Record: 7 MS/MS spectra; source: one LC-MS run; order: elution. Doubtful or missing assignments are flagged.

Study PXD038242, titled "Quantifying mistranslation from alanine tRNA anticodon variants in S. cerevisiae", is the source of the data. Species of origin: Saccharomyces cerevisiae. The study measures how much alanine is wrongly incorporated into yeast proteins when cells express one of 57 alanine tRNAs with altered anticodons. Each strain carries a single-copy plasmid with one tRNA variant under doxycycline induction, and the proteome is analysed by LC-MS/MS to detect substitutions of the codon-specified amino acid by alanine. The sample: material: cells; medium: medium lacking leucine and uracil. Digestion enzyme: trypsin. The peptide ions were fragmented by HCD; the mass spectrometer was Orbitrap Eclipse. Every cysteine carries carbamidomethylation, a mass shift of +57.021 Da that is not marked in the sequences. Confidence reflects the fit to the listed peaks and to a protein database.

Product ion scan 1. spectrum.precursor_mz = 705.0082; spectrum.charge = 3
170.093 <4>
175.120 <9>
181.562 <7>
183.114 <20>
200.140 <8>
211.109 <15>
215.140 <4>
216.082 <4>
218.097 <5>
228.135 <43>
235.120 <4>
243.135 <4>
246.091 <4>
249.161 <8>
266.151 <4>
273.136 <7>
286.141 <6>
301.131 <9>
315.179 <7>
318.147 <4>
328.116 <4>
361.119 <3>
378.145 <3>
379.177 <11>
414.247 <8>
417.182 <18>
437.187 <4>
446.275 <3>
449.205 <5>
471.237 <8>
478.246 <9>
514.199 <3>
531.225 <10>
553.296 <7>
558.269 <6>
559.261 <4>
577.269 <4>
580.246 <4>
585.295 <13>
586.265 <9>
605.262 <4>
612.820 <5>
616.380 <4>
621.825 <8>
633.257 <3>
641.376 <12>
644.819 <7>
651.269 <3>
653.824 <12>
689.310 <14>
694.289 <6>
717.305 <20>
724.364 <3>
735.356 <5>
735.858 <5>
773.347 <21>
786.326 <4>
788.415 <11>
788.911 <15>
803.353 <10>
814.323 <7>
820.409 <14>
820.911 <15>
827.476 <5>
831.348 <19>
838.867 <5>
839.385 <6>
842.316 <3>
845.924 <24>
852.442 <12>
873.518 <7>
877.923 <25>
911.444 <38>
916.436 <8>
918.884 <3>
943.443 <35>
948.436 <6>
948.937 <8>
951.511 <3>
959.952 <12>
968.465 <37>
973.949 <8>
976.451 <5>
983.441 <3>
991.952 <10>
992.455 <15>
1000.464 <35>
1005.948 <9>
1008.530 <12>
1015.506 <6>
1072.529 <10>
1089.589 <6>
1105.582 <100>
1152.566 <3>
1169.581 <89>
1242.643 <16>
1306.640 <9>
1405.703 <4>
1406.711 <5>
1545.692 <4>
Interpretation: INMDK(ac)YHPGYFGK(ac)VGM(ox)R (very likely)
Modifications: acetylation on K5, acetylation on K13 and oxidation on M16 | Error: +5.0 ppm | Organism: Saccharomyces cerevisiae | Order taken from the database: F11-K13, G15-M16
Assigned peaks:
| m/z | ion |
|---|---|
| 175.12 | y1 |
| 200.14 | a2 |
| 211.11 | b2-17 |
| 228.14 | b2 |
| 315.18 | y3-64 |
| 318.15 | int PGY |
| 361.12 | int NMD |
| 379.18 | y3 |
| 414.25 | y4-64 |
| 417.18 | int MDK(ac) |
| 449.21 | int DK(ac)Y |
| 471.24 | int K(ac)YH |
| 478.25 | y4 |
| 531.23 | int NMDK(ac) |
| 553.30 | y10-64(2+) |
| 580.25 | int MDK(ac)Y |
| 585.30 | y10(2+) |
| 586.27 | int DK(ac)YH |
| 621.83 | y11-64(2+) |
| 641.38 | y6-64 |
| 653.82 | y11(2+) |
| 735.36 | y12(2+) |
| 735.86 | y12(2+)+i |
| 788.42 | y13-64(2+) |
| 788.91 | y13-64(2+)+i |
| 820.41 | y13(2+) |
| 820.91 | y13(2+)+i |
| 845.92 | y14-64(2+) |
| 852.44 | y7 |
| 877.92 | y14(2+) |
| 911.44 | y15-64(2+) |
| 943.44 | y15(2+) |
| 951.51 | y8-64 |
| 968.47 | y16-64(2+) |
| 991.95 | y16-17(2+) |
| 992.46 | y16-17(2+)+i |
| 1000.46 | y16(2+) |
| 1008.53 | y9-64 |
| 1015.51 | y8 |
| 1072.53 | y9 |
| 1105.58 | y10-64 |
| 1169.58 | y10 |
| 1242.64 | y11-64 |
| 1306.64 | y11 |
| 1405.70 | y12-64 |
| 1406.71 | y12-64+i |

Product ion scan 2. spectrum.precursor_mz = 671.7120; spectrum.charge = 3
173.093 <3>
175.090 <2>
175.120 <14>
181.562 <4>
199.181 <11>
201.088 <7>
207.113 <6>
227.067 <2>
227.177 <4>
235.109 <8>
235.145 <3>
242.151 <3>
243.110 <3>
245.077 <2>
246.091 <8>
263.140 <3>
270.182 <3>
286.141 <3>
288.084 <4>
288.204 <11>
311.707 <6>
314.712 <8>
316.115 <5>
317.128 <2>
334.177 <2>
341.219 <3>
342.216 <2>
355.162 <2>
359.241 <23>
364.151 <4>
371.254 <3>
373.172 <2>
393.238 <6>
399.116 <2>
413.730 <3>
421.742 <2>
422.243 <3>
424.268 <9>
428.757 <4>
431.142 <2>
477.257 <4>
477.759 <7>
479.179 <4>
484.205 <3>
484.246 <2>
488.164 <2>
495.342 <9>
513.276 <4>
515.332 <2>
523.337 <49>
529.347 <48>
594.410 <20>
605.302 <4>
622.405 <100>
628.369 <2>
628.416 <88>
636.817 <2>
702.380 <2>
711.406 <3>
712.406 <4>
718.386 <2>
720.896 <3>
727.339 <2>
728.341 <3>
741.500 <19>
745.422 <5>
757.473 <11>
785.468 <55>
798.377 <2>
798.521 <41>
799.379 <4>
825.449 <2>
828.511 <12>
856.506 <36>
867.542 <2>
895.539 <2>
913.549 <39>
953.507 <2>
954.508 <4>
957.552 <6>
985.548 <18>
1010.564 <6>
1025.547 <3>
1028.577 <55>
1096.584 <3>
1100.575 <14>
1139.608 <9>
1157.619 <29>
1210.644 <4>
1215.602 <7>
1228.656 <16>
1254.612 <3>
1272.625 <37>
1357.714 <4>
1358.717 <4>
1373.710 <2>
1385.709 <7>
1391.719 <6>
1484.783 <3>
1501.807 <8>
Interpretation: RGPLVVYAEDN(deam)GIVK(ac)ALR (very likely)
Modifications: deamidation on N11 and acetylation on K15 | Error: +4.3 ppm | Order taken from the database: R1-L4
Assigned peaks:
| m/z | ion |
|---|---|
| 173.09 | int AE-28 |
| 175.12 | y1 |
| 201.09 | int AE |
| 207.11 | int YA-28 |
| 227.07 | int ED-18 |
| 235.11 | int YA |
| 235.15 | int VY-28 |
| 242.15 | int K(ac)A |
| 245.08 | int ED |
| 263.14 | int VY |
| 270.18 | int VK(ac) |
| 286.14 | int N(deam)GI |
| 288.08 | int DN(deam)G |
| 288.20 | y2 |
| 311.71 | b6(2+) |
| 314.71 | y5(2+) |
| 316.12 | int AED |
| 334.18 | int VYA |
| 341.22 | int VK(ac)A |
| 342.22 | y3-17 |
| 359.24 | y3 |
| 364.15 | int YAE |
| 371.25 | y6(2+) |
| 393.24 | b7(2+) |
| 424.27 | b4 |
| 428.76 | b8(2+) |
| 431.14 | int AEDN(deam) |
| 479.18 | int YAED |
| 495.34 | a5 |
| 523.34 | b5 |
| 529.35 | y4 |
| 594.41 | a6 |
| 622.41 | b6 |
| 628.42 | y5 |
| 636.82 | b12(2+) |
| 741.50 | y6 |
| 757.47 | a7 |
| 785.47 | b7 |
| 798.52 | y7 |
| 828.51 | a8 |
| 856.51 | b8 |
| 913.55 | y8 |
| 957.55 | a9 |
| 985.55 | b9 |
| 1010.56 | y9-18 |
| 1028.58 | y9 |
| 1100.58 | b10 |
| 1139.61 | y10-18 |
| 1157.62 | y10 |
| 1210.64 | y11-18 |
| 1215.60 | b11 |
| 1228.66 | y11 |
| 1254.61 | b12-18 |
| 1272.63 | b12 |
| 1357.71 | a13 |
| 1358.72 | a13+i |
| 1373.71 | y12-18 |
| 1385.71 | b13 |
| 1391.72 | y12 |
| 1484.78 | b14 |

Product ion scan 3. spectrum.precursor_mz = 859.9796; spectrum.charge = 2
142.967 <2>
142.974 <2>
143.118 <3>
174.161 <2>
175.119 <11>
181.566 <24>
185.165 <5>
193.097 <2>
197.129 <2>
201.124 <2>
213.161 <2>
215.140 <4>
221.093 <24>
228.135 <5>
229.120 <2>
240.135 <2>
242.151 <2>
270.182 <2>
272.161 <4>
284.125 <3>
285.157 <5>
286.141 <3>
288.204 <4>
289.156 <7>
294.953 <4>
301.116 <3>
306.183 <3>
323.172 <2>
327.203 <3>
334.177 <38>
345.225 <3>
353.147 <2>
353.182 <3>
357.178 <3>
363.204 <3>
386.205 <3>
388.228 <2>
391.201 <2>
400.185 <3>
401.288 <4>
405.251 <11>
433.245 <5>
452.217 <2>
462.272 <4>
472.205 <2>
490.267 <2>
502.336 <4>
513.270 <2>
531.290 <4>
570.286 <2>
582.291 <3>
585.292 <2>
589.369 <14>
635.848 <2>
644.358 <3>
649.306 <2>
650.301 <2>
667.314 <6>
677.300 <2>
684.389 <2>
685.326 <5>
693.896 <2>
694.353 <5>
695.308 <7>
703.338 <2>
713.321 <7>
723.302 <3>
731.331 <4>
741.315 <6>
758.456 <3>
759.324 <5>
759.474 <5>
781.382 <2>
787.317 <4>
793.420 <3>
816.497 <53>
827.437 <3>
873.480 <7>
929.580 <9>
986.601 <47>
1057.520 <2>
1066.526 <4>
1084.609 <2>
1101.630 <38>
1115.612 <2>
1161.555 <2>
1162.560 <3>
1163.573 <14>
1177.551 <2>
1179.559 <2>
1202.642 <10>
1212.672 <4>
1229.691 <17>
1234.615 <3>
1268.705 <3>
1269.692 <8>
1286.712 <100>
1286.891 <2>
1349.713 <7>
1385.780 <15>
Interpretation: YGLVGQNGIGK(carb)STLLR (very likely)
Modifications: carbamylation on K11 | Error: -1.7 ppm | Organism: Saccharomyces cerevisiae | Order taken from the database: Y1-G2, N7-K11
Assigned peaks:
| m/z | ion |
|---|---|
| 175.12 | y1 |
| 185.17 | int LV-28 |
| 193.10 | a2 |
| 197.13 | int TL-18 |
| 213.16 | int LV |
| 215.14 | int TL |
| 221.09 | b2 |
| 228.14 | int GIG |
| 270.18 | int GLV |
| 285.16 | int VGQ |
| 288.20 | y2 |
| 306.18 | a3 |
| 327.20 | int GLVG |
| 334.18 | b3 |
| 401.29 | y3 |
| 405.25 | a4 |
| 433.25 | b4 |
| 462.27 | a5 |
| 490.27 | b5 |
| 502.34 | y4 |
| 589.37 | y5 |
| 684.39 | y13-18(2+) |
| 1084.61 | y10-17 |
| 1101.63 | y10 |
| 1212.67 | y11-17 |
| 1229.69 | y11 |
| 1268.71 | y12-18 |
| 1269.69 | y12-17 |
| 1286.71 | y12 |
| 1385.78 | y13 |

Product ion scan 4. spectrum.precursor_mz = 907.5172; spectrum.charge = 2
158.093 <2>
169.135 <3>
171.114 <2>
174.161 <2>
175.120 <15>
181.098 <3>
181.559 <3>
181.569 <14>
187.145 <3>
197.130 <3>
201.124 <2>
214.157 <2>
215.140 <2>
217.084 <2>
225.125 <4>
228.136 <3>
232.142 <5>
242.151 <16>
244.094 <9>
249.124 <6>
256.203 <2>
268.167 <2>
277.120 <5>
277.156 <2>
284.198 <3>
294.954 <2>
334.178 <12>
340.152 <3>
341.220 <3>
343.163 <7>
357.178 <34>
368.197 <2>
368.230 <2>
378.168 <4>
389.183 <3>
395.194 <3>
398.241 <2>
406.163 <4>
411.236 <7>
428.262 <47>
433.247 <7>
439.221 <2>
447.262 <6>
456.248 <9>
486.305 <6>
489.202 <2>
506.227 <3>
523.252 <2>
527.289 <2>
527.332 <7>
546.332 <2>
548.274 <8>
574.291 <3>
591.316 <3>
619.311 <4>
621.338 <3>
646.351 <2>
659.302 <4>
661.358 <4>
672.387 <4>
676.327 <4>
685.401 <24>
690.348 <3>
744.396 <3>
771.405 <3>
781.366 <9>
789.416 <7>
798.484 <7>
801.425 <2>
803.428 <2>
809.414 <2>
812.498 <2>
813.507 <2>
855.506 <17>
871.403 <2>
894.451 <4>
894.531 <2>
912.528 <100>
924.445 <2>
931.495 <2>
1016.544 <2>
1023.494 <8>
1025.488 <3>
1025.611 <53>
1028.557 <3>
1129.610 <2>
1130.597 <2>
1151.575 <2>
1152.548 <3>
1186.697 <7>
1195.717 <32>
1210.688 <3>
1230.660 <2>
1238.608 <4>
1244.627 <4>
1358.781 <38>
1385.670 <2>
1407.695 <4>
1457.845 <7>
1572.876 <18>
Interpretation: LQDVYK(ac)IGGIGTVPVGR (near certain)
Modifications: acetylation on K6 | Error: +5.5 ppm | Organism: Saccharomyces cerevisiae | Order taken from the database: L1-Q2, G11-T12, P14-V15
Assigned peaks:
| m/z | ion |
|---|---|
| 158.09 | y1-17 |
| 169.14 | int VP-28 |
| 171.11 | int IG |
| 175.12 | y1 |
| 197.13 | int VP |
| 201.12 | int TV |
| 214.16 | a2 |
| 225.13 | b2-17 |
| 228.14 | int IGG |
| 232.14 | y2 |
| 242.15 | b2 |
| 244.09 | int QD |
| 256.20 | int K(ac)I-28 |
| 284.20 | int K(ac)I |
| 334.18 | int YK(ac) |
| 340.15 | b3-17 |
| 341.22 | int K(ac)IG |
| 343.16 | int QDV |
| 357.18 | b3 |
| 378.17 | int DVY |
| 398.24 | int K(ac)IGG |
| 411.24 | y4-17 |
| 428.26 | y4 |
| 433.25 | int VYK(ac) |
| 439.22 | b4-17 |
| 447.26 | int YK(ac)I |
| 456.25 | b4 |
| 506.23 | int QDVY |
| 527.33 | y5 |
| 546.33 | int VYK(ac)I |
| 548.27 | int DVYK(ac) |
| 591.32 | a5 |
| 619.31 | b5 |
| 685.40 | y7 |
| 771.41 | b6-18 |
| 789.42 | b6 |
| 798.48 | y8 |
| 855.51 | y9 |
| 912.53 | y10 |
| 1016.54 | b9 |
| 1025.61 | y11 |
| 1195.72 | y12 |
| 1358.78 | y13 |
| 1457.85 | y14 |
| 1572.88 | y15 |

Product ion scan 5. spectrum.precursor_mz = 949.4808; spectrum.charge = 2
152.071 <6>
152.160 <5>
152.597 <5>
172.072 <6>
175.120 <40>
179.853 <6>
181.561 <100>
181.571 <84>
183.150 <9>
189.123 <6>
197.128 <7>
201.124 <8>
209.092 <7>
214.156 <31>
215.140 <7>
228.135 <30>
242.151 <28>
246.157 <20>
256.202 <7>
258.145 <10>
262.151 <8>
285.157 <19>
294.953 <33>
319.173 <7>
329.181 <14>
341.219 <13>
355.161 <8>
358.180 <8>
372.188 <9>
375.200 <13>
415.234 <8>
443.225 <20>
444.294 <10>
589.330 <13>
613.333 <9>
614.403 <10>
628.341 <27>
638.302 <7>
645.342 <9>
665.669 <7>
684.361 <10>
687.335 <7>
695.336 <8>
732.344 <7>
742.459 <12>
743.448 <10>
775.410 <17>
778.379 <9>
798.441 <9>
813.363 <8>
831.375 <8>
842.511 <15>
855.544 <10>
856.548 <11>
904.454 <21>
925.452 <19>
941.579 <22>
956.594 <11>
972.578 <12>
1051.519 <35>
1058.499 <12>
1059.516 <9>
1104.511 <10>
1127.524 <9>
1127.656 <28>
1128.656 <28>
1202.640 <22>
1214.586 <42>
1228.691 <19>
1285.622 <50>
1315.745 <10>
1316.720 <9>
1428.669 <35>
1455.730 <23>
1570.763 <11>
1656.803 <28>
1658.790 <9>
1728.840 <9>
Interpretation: K(ac)ASNK(ac)AYFEWTIEAR (very likely)
Modifications: acetylation on K1 and acetylation on K5 | Error: +5.3 ppm | Organism: Saccharomyces cerevisiae | Order taken from the database: K1-A2, T11-I12
Assigned peaks:
| m/z | ion |
|---|---|
| 175.12 | y1 |
| 214.16 | a2 |
| 242.15 | b2 |
| 246.16 | y2 |
| 329.18 | b3 |
| 372.19 | int SNK(ac) |
| 375.20 | y3 |
| 443.23 | b4 |
| 589.33 | y5 |
| 613.33 | b5 |
| 775.41 | y6 |
| 904.45 | y7 |
| 1051.52 | y8 |
| 1214.59 | y9 |
| 1285.62 | y10 |
| 1455.73 | y11 |
| 1656.80 | y13 |

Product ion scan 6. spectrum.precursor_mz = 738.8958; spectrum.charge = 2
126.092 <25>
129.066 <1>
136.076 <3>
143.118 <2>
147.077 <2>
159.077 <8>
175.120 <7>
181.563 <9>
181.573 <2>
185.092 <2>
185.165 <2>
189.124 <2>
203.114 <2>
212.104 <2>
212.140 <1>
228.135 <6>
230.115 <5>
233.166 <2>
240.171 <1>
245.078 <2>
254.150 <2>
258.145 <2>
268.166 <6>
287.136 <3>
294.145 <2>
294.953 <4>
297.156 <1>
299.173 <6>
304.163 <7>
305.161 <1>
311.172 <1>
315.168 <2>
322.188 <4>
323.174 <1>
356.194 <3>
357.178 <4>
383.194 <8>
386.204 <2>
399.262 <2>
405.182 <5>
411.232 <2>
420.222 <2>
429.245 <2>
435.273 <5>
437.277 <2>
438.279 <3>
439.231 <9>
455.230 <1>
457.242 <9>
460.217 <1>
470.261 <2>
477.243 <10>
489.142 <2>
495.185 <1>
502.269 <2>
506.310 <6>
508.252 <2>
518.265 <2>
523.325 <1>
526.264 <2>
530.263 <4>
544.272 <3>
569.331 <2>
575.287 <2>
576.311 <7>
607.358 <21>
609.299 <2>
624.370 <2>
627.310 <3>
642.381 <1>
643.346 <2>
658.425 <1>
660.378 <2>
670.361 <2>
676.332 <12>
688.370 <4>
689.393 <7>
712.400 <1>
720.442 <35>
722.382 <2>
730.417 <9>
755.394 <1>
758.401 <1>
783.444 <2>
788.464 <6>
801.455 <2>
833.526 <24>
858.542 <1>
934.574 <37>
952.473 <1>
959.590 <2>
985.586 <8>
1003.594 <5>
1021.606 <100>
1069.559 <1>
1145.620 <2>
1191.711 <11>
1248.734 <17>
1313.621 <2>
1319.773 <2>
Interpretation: M(ox)SK(ac)LGLIPK(ac)DFQ (toss-up)
Assigned peaks:
| m/z | ion |
|---|---|
| 126.09 | imm K(ac)-17 |
| 129.07 | y1-18 |
| 143.12 | imm K(ac) |
| 147.08 | y1 |
| 294.15 | y2 |
| 386.20 | y6-18(2+) |
| 405.18 | b3 |
| 518.27 | b4 |
| 575.29 | b5 |
| 624.37 | b6-64 |
| 660.38 | a6 |
| 670.36 | b6-18 |
| 676.33 | y5 |
| 688.37 | b6 |
| 783.44 | b7-18 |
| 801.46 | b7 |

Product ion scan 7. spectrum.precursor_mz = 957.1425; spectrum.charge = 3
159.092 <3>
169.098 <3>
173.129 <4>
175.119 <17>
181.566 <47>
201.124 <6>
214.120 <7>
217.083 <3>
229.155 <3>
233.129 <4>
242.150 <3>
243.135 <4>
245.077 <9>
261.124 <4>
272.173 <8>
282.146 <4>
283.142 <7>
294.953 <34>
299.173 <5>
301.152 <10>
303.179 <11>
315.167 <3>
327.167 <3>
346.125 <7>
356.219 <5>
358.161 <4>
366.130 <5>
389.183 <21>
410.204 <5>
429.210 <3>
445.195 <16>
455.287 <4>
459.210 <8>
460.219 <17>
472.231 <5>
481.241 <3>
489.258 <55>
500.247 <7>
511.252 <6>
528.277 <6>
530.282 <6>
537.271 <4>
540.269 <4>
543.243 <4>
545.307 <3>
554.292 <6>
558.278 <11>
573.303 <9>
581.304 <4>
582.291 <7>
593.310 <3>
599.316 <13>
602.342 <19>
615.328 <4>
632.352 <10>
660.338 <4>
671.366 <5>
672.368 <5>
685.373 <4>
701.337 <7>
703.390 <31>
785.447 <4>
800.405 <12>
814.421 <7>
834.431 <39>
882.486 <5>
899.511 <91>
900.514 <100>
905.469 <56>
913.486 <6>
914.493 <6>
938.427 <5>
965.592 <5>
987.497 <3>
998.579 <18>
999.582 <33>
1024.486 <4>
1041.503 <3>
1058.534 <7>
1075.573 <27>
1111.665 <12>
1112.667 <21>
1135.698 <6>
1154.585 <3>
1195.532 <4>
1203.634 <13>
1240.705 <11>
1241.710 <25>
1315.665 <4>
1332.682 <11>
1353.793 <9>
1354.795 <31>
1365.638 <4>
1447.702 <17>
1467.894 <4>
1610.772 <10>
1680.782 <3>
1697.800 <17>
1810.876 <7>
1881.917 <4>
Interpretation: VNSLNAPYQALSYDEQK(ac)AMTIWQR picked at isotope +1 (near certain)
Modifications: acetylation on K17 | Organism: Saccharomyces cerevisiae | Order taken from the database: V1-N2, L4-N5, P7-Q9
Assigned peaks:
| m/z | ion |
|---|---|
| 159.09 | imm W |
| 175.12 | y1 |
| 214.12 | b2 |
| 283.14 | b3-18 |
| 299.17 | int LNA |
| 301.15 | b3 |
| 303.18 | y2 |
| 315.17 | int NSL |
| 366.13 | int SYD |
| 389.18 | int PYQ |
| 429.21 | int NSLN |
| 460.22 | int APYQ |
| 472.23 | y3-17 |
| 489.26 | y3 |
| 511.25 | b5-17 |
| 528.28 | b5 |
| 543.24 | int DEQK(ac) |
| 573.30 | int PYQAL |
| 581.30 | b6-18 |
| 582.29 | b6-17 |
| 593.31 | y9-18(2+) |
| 599.32 | b6 |
| 602.34 | y4 |
| 660.34 | int PYQALS |
| 685.37 | y5-18 |
| 703.39 | y5 |
| 834.43 | y6 |
| 905.47 | y7 |
| 987.50 | b9 |
| 1041.50 | b10-17 |
| 1058.53 | b10 |
| 1075.57 | y8 |
| 1154.59 | b11-17 |
| 1203.63 | y9 |
| 1332.68 | y10 |
| 1447.70 | y11 |
| 1610.77 | y12 |
| 1680.78 | y13-17 |
| 1697.80 | y13 |
| 1810.88 | y14 |
| 1881.92 | y15 |